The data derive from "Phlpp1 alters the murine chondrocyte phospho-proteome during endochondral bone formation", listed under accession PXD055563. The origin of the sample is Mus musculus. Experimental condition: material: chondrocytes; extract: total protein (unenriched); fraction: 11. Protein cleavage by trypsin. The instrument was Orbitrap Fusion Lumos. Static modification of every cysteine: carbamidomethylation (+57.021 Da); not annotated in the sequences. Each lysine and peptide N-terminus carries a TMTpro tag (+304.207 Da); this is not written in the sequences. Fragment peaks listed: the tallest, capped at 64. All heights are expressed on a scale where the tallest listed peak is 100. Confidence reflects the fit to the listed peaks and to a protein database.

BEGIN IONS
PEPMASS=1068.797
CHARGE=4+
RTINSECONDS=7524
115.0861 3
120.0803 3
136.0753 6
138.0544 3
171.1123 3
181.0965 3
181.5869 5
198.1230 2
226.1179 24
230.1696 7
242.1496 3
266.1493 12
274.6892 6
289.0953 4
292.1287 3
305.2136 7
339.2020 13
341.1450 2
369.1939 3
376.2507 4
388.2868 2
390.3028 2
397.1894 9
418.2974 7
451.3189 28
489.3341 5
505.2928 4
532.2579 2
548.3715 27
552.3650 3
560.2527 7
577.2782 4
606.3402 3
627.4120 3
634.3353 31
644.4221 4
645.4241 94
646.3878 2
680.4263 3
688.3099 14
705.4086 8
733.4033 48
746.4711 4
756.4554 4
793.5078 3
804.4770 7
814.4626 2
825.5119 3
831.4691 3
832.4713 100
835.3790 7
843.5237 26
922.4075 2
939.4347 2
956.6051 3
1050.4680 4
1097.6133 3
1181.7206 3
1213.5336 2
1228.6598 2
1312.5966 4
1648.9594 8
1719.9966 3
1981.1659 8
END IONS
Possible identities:
- AEEVVPPAMYQFSQYVCQQTGLEMPQLPTPPK	90%
Modifications: only the fixed ones; Chemical formula: C180[13C]14H301N41[15N]4O56S3; Backbone bonds with an ion: 14 of 31; Order taken from the database: P6-A8, Y10-M24, P25-Q26
Fragment assignments: immonium F at 120.0803; immonium Y at 136.0753; internal GL at 171.1123; internal PQ-28 at 198.1230; internal PQ at 226.1179; internal QL at 242.1496; internal PPA at 266.1493; y2^2 at 274.6892; internal CQ at 289.0953; internal YQ at 292.1287; cleaved tag at 305.2136; internal PQL at 339.2020; b1 at 376.2507; internal PPAM at 397.1894; y1 at 451.3189; b2 at 505.2928; y2 at 548.3715; internal PPAMY at 560.2527; a3 at 606.3402; y3-18 at 627.4120; b3 at 634.3353; y3 at 645.4241; internal PPAMYQ at 688.3099; a4 at 705.4086; b4 at 733.4033; y4 at 746.4711; a5 at 804.4770; b5-18 at 814.4626; y5-18 at 825.5119; b5 at 832.4713; y5 at 843.5237; y6 at 956.6051; b8 at 1097.6133; y8 at 1181.7206; b9 at 1228.6598